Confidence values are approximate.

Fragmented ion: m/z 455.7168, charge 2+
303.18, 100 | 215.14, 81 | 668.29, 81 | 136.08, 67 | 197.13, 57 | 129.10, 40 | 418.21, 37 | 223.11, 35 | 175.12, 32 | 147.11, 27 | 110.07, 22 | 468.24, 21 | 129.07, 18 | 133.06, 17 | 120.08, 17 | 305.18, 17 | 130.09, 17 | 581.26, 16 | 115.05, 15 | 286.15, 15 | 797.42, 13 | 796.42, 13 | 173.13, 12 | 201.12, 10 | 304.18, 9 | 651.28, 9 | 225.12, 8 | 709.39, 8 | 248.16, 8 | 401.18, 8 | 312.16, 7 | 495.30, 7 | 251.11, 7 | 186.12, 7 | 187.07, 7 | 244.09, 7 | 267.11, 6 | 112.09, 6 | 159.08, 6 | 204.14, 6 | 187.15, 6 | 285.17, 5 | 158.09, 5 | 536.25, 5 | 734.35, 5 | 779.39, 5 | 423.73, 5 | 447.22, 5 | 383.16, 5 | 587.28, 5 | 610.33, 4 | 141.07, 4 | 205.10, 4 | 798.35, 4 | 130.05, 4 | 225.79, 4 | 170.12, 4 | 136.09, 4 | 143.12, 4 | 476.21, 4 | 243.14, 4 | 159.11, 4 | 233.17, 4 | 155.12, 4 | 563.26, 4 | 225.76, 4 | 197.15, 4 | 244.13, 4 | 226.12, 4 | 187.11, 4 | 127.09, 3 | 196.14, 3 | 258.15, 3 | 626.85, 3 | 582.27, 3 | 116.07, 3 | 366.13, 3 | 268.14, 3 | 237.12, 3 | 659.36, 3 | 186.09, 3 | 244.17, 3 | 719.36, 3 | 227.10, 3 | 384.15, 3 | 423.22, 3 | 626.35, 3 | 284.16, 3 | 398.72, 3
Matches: {"EISYDQR": "98%"}
Chemical formula: C38H59N11O15 | Precursor error: -0.2 ppm | Intensity explained: 52% | Bond coverage: 5 of 6 | Observed mass: 909.419 Da | Stretches of unproven order: E1-I2
Ion assignments: y1 at 175.12; y2 at 303.18; y3 at 418.21; y4 at 581.26; y5 at 668.29; b2 at 243.14; y1-NH3 at 158.09; y2-H2O at 285.17; y2-NH3 at 286.15; y3-NH3 at 401.18; y4-H2O at 563.26; y5-NH3 at 651.28; b2-H2O at 225.12; b3-H2O at 312.16; a2 at 215.14; internal IS-CO at 173.13; internal IS at 201.12; internal SY-CO at 223.11; internal DQ at 244.09; internal SY at 251.11; internal SYD at 366.13; immonium R-NH3 at 112.09; immonium Y at 136.08

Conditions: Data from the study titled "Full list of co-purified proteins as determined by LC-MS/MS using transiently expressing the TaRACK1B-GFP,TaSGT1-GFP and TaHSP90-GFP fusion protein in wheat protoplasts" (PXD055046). Source species: Triticum aestivum. Sample details: material: protoplasts; genotype: transient expression of TaSGT1-GFP; treatment: bait TaSGT1-GFP; time: 16 h after transfection; extract: immunoprecipitation eluate. Digested with trypsin. These are HCD spectra.